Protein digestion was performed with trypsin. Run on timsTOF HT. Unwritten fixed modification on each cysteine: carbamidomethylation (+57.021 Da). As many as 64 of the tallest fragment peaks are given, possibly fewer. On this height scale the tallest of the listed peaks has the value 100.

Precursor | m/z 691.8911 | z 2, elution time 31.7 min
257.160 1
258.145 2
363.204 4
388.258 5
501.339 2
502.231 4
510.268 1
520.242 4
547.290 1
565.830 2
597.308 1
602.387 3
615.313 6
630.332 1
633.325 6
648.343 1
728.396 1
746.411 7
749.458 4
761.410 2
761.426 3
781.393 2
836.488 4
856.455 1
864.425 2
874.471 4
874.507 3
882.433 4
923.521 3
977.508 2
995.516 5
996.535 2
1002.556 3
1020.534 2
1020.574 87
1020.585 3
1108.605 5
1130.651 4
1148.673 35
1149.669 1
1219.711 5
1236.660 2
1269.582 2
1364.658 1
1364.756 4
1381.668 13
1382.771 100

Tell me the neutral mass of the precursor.
1381.768 Da, calculated as (m/z − 1.00728) × 2.

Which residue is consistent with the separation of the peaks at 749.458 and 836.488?
Spacing 87.030 -> serine (S), residue mass 87.032.

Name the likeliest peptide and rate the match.
YAKPSSFTIIQK (confident, 99%)

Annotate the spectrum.
mz,ion
1382.77,precursor
1020.57,y(9)
1148.67,y(10)
633.33,internal-PSSFTI
388.26,y(3)
1108.61,b(10)
995.52,b(9)
1219.71,y(11)
1130.65,y(10)-H2O
882.43,b(8)
520.24,internal-PSSFT
836.49,y(7)
363.20,b(3)
749.46,y(6)
1002.56,y(9)-H2O
923.52,y(8)
602.39,y(5)
977.51,b(9)-H2O
1236.66,b(11)
864.43,b(8)-H2O
565.83,y(10)-H2O(2+)
501.34,y(4)
258.15,y(2)-NH3
781.39,b(7)
1149.67,y(10) iso1
547.29,b(5)
257.16,y(2)-H2O

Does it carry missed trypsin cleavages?
No missed cleavages.

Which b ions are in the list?
b3, b5, b7, b8, b9, b10 and b11.

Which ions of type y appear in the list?
y3, y4, y5, y6, y7, y8, y9, y10 and y11.

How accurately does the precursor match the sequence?
Theoretical m/z = 691.8876, thus error = +5.1 ppm.